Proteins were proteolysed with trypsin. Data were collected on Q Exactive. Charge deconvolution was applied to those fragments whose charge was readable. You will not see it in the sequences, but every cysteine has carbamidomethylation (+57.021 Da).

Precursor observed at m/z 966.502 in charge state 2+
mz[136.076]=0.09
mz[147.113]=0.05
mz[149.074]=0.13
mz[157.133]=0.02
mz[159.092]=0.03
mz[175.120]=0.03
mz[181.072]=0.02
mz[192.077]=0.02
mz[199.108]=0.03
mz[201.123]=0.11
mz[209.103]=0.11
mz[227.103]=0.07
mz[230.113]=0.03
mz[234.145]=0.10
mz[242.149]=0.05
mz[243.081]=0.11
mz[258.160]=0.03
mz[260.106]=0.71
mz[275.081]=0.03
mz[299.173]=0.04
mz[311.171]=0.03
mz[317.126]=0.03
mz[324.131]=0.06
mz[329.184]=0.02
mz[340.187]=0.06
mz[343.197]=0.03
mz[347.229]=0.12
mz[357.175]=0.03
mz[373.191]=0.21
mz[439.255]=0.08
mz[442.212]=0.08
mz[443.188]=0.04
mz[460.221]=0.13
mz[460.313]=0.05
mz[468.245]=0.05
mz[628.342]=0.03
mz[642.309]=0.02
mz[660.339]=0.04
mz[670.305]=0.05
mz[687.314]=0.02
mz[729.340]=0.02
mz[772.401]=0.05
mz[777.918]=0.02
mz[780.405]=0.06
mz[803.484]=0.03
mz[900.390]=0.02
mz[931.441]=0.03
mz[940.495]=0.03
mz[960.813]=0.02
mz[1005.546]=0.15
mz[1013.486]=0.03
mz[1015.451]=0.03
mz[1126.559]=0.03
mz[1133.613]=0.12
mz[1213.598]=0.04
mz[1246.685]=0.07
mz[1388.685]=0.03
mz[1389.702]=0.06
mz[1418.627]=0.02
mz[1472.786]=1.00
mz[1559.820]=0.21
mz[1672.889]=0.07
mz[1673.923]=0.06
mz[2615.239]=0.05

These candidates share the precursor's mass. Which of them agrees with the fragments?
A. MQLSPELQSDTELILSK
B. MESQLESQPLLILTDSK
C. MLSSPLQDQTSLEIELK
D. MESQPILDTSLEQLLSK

The answer is A. Totals of matched b and y ions: 15 for A, 2 for B, 1 for C and 6 for D.

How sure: near certain
Assigned peaks:
| m/z | ion |
|---|---|
| 147.113 | y1 |
| 234.145 | y2 |
| 347.229 | y3 |
| 460.313 | y4 |
| 803.484 | y7 |
| 1005.546 | y9 |
| 1133.613 | y10 |
| 1246.685 | y11 |
| 1472.786 | y13 |
| 1559.820 | y14 |
| 780.405 | y14^2+ |
| 1672.889 | y15 |
| 260.106 | b2 |
| 373.191 | b3 |
| 460.221 | b4 |
| 243.081 | b2-NH3 |
| 442.212 | b4-H2O |
| 199.108 | internal PE-CO |
| 201.123 | internal LS |
| 227.103 | internal PE |
| 242.149 | internal QL |
| 311.171 | internal QLS-H2O |
| 329.184 | internal QLS |
| 340.187 | internal PEL |
| 468.245 | internal PELQ |
| 670.305 | internal PELQSD |